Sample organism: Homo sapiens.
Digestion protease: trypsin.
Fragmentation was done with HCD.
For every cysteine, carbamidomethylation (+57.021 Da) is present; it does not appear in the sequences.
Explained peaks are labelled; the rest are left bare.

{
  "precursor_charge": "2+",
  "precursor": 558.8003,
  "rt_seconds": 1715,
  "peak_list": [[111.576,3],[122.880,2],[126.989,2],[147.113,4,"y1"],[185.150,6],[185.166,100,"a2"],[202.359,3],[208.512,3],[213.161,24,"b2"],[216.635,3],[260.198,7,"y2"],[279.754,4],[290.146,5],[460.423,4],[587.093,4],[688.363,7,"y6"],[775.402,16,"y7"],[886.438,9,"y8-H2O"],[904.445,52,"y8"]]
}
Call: LVESN[+0.9840]NAQIK
Probability correct: 0.35
Competing matches: LVESNN[+0.9840]AQIK, 0.35; LVESNNAQ[+0.9840]IK, 0.30
Taxon: Homo sapiens
Precursor neutral mass: 1115.586 Da